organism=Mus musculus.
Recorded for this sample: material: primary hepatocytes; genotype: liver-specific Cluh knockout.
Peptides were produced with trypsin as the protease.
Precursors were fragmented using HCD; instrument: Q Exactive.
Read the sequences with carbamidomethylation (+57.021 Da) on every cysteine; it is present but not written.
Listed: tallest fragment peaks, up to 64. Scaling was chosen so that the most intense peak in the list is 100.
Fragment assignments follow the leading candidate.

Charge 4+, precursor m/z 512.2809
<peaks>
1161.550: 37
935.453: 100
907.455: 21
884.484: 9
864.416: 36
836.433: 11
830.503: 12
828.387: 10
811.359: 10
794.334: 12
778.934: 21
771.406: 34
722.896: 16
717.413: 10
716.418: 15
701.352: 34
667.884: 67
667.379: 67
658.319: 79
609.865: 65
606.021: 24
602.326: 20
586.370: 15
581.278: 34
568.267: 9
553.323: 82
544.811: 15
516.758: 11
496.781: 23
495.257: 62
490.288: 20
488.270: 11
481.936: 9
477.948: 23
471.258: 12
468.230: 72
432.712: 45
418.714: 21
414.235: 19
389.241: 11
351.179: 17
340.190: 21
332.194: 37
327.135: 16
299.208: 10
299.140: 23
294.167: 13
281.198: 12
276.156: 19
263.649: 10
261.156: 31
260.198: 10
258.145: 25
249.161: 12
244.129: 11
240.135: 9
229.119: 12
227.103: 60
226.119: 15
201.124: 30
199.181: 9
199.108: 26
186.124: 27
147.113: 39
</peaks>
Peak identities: 147.11 is y1; 186.12 is b2; 199.11 is b4-NH3^2; 258.15 is y2-H2O; 276.16 is y2; 281.20 is b3-H2O; 299.21 is b3; 389.24 is y3; 414.24 is b4; 471.26 is b5; 488.27 is y8-NH3^2; 490.29 is y4; 496.78 is y8^2; 544.81 is y9-NH3^2; 553.32 is y9^2; 609.87 is y10^2; 667.38 is y11^2; 667.88 is y11^2 13C; 722.90 is y12-NH3^2; 811.36 is b8-NH3; 828.39 is b8
Best candidate: GKLDGNQDLIRFAQTLEK
Match confidence: almost certain
Competing matches: none found
Monoisotopic mass: 2045.0906 Da; Share of listed intensity explained: 35%; Bonds covered: 12 of 17; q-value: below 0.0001; Source protein: Isocitrate dehydrogenase [NADP], mitochondrial (Idh2, P54071); Species: Mus musculus; Precursor neutral mass: 2045.094 Da
Probable co-eluting peptide: RHPYFYAPELLYYANK/4 at m/z 512.01, with 261.16 is y2; 294.17 is b2; 332.19 is y3; 495.26 is y4; 658.32 is y5; 701.35 is b5; 771.41 is y6; 864.42 is b6; 884.48 is y7; 935.45 is b7; 1161.55 is b9